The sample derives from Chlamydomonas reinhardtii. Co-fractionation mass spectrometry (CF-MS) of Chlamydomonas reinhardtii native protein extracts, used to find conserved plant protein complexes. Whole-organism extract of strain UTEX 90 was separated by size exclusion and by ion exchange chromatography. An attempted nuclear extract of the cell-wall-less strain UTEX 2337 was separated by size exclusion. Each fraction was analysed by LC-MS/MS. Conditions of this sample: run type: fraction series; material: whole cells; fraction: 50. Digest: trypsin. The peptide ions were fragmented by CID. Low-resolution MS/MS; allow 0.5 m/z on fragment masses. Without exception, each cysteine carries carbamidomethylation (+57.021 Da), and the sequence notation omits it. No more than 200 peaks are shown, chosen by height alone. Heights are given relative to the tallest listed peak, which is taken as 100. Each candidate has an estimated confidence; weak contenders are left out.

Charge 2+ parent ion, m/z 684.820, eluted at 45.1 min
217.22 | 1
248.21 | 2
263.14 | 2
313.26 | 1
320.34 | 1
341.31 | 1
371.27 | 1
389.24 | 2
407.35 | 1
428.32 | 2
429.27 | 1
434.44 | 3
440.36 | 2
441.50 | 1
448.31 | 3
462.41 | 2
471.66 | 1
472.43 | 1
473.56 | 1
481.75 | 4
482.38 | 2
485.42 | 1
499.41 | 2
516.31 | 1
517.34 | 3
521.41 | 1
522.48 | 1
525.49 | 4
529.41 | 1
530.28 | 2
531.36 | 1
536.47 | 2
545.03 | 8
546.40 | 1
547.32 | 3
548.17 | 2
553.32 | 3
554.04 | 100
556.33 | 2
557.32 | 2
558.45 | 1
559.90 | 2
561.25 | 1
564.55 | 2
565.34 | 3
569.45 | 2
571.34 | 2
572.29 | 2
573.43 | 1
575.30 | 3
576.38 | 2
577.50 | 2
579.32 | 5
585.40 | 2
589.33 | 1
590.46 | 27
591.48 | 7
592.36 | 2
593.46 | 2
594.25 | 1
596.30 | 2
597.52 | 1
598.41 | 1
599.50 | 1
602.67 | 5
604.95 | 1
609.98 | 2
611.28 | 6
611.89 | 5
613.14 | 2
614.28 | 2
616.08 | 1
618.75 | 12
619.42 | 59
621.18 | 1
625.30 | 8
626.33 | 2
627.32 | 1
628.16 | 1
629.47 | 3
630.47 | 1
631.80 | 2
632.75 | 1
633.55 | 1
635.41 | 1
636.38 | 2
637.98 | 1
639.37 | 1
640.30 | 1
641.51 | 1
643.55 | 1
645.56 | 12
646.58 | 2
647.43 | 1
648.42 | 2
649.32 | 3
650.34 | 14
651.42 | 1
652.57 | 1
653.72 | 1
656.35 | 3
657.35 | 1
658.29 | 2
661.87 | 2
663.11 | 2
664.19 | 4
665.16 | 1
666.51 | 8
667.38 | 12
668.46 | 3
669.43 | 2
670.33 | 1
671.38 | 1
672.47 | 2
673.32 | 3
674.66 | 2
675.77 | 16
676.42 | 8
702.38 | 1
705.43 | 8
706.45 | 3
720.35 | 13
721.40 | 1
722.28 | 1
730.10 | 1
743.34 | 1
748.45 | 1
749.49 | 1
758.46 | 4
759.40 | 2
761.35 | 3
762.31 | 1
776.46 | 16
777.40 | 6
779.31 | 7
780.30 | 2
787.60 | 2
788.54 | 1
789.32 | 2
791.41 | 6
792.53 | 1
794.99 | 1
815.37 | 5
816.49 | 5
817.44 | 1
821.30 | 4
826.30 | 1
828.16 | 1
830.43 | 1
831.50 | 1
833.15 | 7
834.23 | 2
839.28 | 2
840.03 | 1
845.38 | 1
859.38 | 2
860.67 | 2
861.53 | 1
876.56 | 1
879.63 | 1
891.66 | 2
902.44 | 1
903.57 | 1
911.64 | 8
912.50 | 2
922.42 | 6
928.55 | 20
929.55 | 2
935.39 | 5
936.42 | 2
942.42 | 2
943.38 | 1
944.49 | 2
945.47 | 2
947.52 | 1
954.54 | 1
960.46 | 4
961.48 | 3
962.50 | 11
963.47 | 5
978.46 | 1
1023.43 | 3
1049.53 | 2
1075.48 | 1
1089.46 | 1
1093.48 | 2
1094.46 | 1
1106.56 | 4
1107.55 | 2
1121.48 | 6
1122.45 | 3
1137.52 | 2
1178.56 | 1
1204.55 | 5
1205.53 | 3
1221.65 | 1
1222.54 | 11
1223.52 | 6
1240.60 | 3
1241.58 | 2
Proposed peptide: FDGSWADRWTK (confidence 99%)
Modifications: none | Molecular formula: C63H85N17O18 | Theoretical neutral mass: 1367.6258 Da | Explained intensity: 37% | Backbone bonds with an ion: 8 of 10 | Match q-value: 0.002 | Protein: Calreticulin (Q9STD3) | Protein positions: 26-36 | Taxon: Chlamydomonas reinhardtii
Assigned peaks:
| m/z | ion |
|---|---|
| 590.46 | y4+ |
| 705.43 | y5+ |
| 776.46 | y6+ |
| 962.50 | y7+ |
| 1106.56 | y9+ |
| 554.04 | y9++ |
| 263.14 | b2+ |
| 664.19 | b6+ |
| 779.31 | b7+ |
| 935.39 | b8+ |
| 1121.48 | b9+ |
| 1222.54 | b10+ |
| 758.46 | y6-H2O+ |
| 944.49 | y7-H2O+ |
| 545.03 | y9-H2O++ |
| 575.30 | b5-H2O+ |
| 761.35 | b7-H2O+ |
| 1093.48 | a9+ |
| 675.77 | p-H2O++ |
| 591.48 | y4+ isotope |
| 665.16 | b6+ isotope |
| 706.45 | y5+ isotope |
| 762.31 | b7-H2O+ isotope |
| 777.40 | y6+ isotope |
| 780.30 | b7+ isotope |
| 936.42 | b8+ isotope |
| 963.47 | y7+ isotope |
| 1107.55 | y9+ isotope |
| 1122.45 | b9+ isotope |
| 1223.52 | b10+ isotope |